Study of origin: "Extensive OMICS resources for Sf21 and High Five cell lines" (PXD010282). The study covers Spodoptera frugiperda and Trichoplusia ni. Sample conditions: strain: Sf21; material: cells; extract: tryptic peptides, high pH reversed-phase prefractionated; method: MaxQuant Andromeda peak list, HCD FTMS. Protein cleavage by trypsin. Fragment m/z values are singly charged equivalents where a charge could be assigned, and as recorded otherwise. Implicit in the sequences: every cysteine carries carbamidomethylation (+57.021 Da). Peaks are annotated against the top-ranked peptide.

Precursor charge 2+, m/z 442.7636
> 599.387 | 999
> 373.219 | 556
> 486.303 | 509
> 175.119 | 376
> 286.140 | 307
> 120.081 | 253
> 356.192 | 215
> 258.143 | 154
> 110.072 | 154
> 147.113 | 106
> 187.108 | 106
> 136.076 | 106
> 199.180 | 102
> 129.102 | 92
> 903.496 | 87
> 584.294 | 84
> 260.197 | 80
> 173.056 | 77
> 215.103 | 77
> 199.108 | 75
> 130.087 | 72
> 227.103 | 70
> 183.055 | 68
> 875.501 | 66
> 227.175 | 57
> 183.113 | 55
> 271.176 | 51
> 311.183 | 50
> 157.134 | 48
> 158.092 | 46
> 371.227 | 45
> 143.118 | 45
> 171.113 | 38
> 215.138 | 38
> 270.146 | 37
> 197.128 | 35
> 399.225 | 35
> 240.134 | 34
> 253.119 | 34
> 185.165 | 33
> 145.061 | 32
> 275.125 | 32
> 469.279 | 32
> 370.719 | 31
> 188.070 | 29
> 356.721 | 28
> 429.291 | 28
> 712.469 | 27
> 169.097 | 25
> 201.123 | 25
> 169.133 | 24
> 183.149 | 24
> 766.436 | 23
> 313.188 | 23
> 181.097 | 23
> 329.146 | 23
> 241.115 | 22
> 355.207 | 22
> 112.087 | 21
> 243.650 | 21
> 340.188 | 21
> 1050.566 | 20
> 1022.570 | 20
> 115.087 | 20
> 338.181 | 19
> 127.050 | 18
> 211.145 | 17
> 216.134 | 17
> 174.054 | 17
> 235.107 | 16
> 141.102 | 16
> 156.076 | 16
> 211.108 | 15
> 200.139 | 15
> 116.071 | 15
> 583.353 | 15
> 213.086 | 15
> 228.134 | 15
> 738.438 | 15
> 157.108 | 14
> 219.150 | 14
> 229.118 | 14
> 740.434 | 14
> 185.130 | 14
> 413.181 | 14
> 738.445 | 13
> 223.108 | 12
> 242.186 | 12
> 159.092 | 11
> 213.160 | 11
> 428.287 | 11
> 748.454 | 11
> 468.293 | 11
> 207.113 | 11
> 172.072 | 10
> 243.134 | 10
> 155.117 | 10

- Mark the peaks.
  112.087 imm R-17, 143.118 int GI-28, 145.061 a2, 157.108 y1-18, 158.092 y1-17, 171.113 int GI, 173.056 b2, 175.119 y1, 181.097 int PT-18, 183.149 int LP-28, 199.108 int PT, 199.180 int IL-28, 211.145 int LP, 227.175 int IL, 258.143 a3, 286.140 b3, 355.207 y3-18, 356.192 y3-17, 371.227 a4, 373.219 y3, 399.225 b4, 468.293 y4-18, 469.279 y4-17, 486.303 y4, 599.387 y5, 712.469 y6

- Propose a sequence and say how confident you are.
  DGILLPTR (confident, 98%)

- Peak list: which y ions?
  y1, y3, y4, y5 and y6.